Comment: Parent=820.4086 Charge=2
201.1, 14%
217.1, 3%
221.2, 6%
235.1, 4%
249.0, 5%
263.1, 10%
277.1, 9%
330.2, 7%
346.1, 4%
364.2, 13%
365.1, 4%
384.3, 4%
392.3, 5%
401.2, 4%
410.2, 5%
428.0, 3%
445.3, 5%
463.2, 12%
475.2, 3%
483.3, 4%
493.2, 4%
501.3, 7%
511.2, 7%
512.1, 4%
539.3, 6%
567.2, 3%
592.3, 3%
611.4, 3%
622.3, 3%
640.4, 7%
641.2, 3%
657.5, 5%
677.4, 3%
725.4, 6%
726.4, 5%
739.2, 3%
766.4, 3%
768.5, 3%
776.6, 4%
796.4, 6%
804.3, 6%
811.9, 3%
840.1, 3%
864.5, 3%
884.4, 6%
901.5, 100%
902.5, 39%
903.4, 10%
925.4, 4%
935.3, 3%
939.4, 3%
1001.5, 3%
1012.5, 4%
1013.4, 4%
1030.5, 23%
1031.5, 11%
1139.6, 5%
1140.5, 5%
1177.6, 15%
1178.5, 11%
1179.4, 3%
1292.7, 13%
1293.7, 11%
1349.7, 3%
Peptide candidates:
* VTFDFEPFRPINAS	firm
Calculated mass: 1638.8042 Da | Mass error: -1.0 ppm | Intensity explained: 62% | Order taken from the database: V1-T2, P7-F8, P10-I11, N12-S14
Peak labels: 501.3 is y5 | 657.5 is y6 | 901.5 is y8 | 1030.5 is y9 | 1177.6 is y10 | 1292.7 is y11 | 201.1 is b2 | 463.2 is b4 | 739.2 is b6 | 1139.6 is b9 | 1349.7 is b11 | 483.3 is y5-H2O | 640.4 is y6-NH3 | 1012.5 is y9-H2O | 330.2 is b3-H2O | 445.3 is b4-H2O | 592.3 is b5-H2O | 641.2 is y6-NH3 isotope | 902.5 is y8 isotope | 1031.5 is y9 isotope | 1140.5 is b9 isotope | 1178.5 is y10 isotope | 1293.7 is y11 isotope

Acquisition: Organism of origin: Arabidopsis thaliana. Sample details: genotype: DCS5 overexpression (YFP tag); treatment: immunoprecipitation bait DCS5 (YFP tag). The protease used was trypsin. Spectra were acquired by HCD fragmentation; the instrument was Orbitrap Fusion. Fragments were measured at unit resolution, so match them within 0.5 m/z.